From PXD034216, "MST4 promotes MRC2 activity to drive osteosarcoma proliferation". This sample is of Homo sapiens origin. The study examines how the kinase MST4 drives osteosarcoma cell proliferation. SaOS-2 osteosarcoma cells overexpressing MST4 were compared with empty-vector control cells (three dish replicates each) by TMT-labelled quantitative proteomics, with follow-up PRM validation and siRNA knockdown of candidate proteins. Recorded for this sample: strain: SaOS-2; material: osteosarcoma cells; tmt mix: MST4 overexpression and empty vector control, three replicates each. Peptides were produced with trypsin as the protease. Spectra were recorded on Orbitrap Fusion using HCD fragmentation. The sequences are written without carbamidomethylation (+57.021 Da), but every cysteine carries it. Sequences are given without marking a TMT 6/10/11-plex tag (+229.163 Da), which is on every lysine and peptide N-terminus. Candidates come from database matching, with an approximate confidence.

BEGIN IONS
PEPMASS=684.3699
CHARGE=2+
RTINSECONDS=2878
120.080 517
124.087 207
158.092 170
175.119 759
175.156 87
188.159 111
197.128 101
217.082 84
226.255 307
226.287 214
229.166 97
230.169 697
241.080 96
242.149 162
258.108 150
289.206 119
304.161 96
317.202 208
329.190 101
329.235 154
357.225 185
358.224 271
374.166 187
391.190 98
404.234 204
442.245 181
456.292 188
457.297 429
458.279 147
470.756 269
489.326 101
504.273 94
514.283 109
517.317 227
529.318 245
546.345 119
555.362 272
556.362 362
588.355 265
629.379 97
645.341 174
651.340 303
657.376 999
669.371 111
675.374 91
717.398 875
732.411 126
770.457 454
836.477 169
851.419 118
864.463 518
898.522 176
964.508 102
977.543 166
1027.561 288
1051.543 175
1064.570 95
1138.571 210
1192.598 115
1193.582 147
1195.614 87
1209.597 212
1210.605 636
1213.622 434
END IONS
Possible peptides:
* SSLAEFISER (99%)
Modifications: only the fixed ones
Precursor mass error: -3.1 ppm
Matched intensity: 41%
Cleavages seen: 9 of 9
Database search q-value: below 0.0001
From protein: GPI-anchor transamidase component PIGU (PIGU, Q9H490)
Location: 22-31
Neutral mass: 1366.725 Da
Fragment ions:
- F immonium, 120.08
- y1-NH3, 158.09
- y1, 175.12
- cleaved tag, 230.17
- a1, 289.21
- y2, 304.16
- b1, 317.20
- y3-NH3, 374.17
- y3, 391.19
- b2, 404.23
- a3, 489.33
- y4, 504.27
- b3, 517.32
- b4, 588.36
- y5, 651.34
- precursor-H2O++, 675.37
- b5, 717.40
- y7, 851.42
- b6, 864.46
- y8, 964.51
- b7, 977.54
- y9, 1051.54
- b8, 1064.57